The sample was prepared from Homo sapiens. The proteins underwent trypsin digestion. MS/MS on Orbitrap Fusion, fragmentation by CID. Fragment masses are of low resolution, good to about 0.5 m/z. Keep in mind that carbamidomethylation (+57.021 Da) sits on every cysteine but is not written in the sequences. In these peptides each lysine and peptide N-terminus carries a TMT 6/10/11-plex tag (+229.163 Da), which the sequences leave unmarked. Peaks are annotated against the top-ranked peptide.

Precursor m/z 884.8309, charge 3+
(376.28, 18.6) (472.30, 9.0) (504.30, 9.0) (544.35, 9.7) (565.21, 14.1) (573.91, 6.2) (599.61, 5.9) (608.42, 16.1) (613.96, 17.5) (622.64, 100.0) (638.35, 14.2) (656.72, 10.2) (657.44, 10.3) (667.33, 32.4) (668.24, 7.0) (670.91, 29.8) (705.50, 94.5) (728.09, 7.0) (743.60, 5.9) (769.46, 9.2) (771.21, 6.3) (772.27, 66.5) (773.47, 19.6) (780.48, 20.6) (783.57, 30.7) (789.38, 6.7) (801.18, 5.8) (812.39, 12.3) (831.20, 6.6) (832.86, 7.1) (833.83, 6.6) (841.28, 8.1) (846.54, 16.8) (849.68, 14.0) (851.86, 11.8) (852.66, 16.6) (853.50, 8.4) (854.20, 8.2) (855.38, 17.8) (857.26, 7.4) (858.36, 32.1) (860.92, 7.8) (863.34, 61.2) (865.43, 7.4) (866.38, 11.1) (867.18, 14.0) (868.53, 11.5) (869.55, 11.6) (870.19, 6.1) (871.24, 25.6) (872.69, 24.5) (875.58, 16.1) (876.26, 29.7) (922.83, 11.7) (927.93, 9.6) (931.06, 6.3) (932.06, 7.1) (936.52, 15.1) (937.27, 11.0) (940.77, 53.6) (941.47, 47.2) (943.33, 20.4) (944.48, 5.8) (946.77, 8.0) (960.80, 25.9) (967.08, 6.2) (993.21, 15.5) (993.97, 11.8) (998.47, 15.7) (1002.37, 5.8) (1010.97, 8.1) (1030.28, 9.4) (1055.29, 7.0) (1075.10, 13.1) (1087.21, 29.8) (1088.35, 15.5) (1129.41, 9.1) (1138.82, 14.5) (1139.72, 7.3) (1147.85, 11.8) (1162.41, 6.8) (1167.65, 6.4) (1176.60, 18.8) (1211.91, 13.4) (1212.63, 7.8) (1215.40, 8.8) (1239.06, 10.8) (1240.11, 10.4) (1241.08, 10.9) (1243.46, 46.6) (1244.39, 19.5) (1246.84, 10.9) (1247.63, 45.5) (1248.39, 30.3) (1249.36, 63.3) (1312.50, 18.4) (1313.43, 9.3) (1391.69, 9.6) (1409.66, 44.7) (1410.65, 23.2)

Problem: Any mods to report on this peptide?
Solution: No, nothing to report.

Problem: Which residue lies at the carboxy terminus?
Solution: It is lysine (K).

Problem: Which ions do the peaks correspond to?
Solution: 622.64 (b7++), 705.50 (y10++), 772.27 (b5), 940.77 (y12++), 1243.46 (b7), 1409.66 (y10), 667.33 (y3), 783.57 (b10++), 670.91 (b8++), 1410.65 (y10 13C), 780.48 (y4), 943.33 (y5), 1244.39 (b7 13C), 1176.60 (y16++), 376.28 (y1), 1312.50 (y9), 855.38 (b12++), 846.54 (b12-H2O++), 608.42 (y8++), 998.47 (y13++), 565.21 (b6++), 1075.10 (b15++), 656.72 (y9++), 544.35 (y7++ or b3), 1030.28 (y6), 1313.43 (y9 13C), 1129.41 (b6), 504.30 (y2), 472.30 (y5++), 1215.40 (y8), 932.06 (y12-H2O++), 1055.29 (y14++), 668.24 (y3 13C), 1167.65 (y16-H2O++), 944.48 (y5 13C)

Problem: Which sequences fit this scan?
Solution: {"AGWLDKNPPQGSYIYQK": "99%"}

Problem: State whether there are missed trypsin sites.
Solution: 1 in total, after K6.